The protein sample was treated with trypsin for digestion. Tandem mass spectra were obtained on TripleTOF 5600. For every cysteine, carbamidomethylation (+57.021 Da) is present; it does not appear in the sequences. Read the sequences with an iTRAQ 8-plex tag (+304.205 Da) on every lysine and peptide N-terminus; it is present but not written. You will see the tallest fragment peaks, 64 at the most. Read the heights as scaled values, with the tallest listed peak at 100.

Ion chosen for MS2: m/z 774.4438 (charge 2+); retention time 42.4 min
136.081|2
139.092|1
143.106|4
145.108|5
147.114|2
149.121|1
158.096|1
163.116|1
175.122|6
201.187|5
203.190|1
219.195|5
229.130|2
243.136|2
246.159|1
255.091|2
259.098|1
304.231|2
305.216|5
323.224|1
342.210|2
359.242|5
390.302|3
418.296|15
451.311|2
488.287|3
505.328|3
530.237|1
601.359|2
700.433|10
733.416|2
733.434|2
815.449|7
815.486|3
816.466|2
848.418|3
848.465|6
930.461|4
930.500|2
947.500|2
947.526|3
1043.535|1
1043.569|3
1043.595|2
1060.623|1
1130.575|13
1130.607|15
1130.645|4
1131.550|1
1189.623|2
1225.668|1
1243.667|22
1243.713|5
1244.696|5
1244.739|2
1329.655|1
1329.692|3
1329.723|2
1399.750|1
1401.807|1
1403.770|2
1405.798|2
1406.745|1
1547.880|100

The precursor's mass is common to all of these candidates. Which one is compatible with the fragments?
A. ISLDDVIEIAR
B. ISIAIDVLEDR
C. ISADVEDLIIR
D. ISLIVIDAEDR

Chosen: A (ISLDDVIEIAR).

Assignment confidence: 99%
Labelled peaks:
y1	175.122
y2-NH3	229.130
y2	246.159
y3-NH3	342.210
y3	359.242
a1	390.302
b1	418.296
y4	488.287
b2	505.328
y5	601.359
y6	700.433
b4	733.434
y7	815.449
b5	848.465
y8	930.500
b6	947.526
y9	1043.569
b7	1060.623
y10	1130.607